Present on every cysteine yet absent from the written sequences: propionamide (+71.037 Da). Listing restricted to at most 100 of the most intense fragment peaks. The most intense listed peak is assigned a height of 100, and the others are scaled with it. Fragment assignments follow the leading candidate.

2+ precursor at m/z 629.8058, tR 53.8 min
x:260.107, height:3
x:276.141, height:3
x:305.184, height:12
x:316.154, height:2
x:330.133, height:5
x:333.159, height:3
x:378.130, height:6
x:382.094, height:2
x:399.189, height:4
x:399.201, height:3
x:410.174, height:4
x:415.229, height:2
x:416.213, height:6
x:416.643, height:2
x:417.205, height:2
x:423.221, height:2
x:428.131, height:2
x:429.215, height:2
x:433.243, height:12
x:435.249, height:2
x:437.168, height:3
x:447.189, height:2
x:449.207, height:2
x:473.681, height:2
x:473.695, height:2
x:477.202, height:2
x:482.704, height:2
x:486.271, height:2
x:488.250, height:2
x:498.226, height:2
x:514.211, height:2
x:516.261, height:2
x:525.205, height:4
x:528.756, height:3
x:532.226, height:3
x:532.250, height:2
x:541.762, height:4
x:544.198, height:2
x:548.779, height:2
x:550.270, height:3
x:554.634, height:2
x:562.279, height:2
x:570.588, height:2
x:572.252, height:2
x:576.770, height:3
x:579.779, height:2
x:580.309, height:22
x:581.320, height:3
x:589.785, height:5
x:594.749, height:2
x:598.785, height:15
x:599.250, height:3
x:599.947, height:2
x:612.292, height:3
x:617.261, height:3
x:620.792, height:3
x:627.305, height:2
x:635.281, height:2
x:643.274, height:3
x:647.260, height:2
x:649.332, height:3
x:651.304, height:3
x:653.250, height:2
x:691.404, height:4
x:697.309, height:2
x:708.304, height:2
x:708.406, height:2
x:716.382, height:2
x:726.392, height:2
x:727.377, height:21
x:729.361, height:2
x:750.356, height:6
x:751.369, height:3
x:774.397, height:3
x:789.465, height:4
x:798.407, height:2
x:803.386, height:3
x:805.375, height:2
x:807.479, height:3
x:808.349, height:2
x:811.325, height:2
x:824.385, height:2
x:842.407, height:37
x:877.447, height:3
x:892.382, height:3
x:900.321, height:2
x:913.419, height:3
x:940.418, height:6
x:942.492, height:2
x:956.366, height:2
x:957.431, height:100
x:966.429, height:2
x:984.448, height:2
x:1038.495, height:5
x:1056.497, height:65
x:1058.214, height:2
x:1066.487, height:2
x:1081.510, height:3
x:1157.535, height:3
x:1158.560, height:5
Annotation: y3 +GTK (305.184) | y4 +Q (433.243) | y5 +F (580.309) | y6 +F (727.377) | y7 +D (842.407) | y8 +D (957.431) | y9 +V (1056.497) | y9++ (528.756) | y10 +T (1157.535) | b4 (417.205) | b5 +D (532.226) | y4-H2O (415.229) | y4-NH3 (416.213) | y7-H2O (824.385) | y8-NH3 (940.418) | y9-H2O (1038.495) | b4-H2O (399.189) | b5-H2O (514.211) | b7-H2O (808.349) | prec-H2O++ (620.792) | VDD internal (330.133) | FQG internal (333.159) | DDF internal (378.130) | DFF internal (410.174) | VDDF internal (477.202)
Proposed peptide: TTVDDFFQGTK
Probability: 99%
Monoisotopic mass: 1257.5877 Da
Error: +7.4 ppm
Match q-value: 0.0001
Protein's organism: Homo sapiens
Stretches of unproven order: G9-K11

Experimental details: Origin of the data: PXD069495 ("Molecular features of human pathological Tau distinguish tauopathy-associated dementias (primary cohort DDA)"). The sample under study is from Homo sapiens. The sample: material: cerebral cortex; clinical group: Alzheimer disease; extract: sarkosyl-insoluble fraction. Protease used: trypsin. Instrument = timsTOF Pro.